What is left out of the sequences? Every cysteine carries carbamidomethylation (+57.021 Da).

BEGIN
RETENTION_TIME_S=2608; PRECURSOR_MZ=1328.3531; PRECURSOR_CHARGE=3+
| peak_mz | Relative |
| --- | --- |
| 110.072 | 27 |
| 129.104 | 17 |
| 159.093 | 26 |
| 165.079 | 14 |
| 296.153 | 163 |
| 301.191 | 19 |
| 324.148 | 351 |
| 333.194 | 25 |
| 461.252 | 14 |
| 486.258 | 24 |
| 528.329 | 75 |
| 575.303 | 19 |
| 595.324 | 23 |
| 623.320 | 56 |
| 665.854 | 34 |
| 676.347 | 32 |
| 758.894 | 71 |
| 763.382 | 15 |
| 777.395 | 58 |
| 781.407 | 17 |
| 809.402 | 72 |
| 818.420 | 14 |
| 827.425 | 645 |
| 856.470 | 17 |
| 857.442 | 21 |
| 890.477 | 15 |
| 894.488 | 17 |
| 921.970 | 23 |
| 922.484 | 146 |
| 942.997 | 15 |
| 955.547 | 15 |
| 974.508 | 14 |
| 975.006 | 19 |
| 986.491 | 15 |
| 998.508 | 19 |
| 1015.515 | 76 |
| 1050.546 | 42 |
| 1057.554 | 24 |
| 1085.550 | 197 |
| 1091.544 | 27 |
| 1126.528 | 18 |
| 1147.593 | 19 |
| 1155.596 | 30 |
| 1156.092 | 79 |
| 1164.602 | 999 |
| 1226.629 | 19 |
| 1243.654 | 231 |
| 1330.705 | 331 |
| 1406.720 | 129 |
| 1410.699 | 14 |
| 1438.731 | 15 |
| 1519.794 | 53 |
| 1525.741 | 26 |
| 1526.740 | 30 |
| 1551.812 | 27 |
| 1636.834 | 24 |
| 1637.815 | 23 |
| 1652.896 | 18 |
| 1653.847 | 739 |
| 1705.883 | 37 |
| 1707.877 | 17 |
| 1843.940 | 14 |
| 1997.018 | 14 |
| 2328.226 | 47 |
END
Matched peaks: 333.19 y2+ +WK; 461.25 y3+ +Q; 575.30 y4+ +N; 676.35 y5+ +T; 777.40 y6+ +T; 890.48 y7+ +I; 1243.65 y10+ +PQQ; 1406.72 y11+ +Y; 1519.79 y12+ +L; 1705.88 y13+ +W; 921.97 y14++ +H; 986.49 y15++ +E; 1050.55 y16++ +K; 1164.60 y18++ +VE; 129.10 y1-H2O+; 1226.63 y10-NH3+; 1155.60 y18-H2O++; 1156.09 y18-NH3++; 486.26 internal VEKE; 110.07 immonium H; 159.09 immonium W
Shortlist: {"VESFPGKNLQALGVSKVEKEHWLYPQQITTNQWK": 0.90}
Chemical formula: C183H280N48O52
Calculated monoisotopic mass: 3982.0741 Da
Error: -9.2 ppm
Share of listed intensity explained: 35%
Backbone bonds with an ion: 14 of 33
Protein: tRNA wybutosine-synthesizing protein 2 homolog (TRMT12, Q53H54)
Taxon: Homo sapiens
Neutral mass: 3982.037 Da

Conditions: Biological source: Homo sapiens. Ion dissociation was performed by HCD.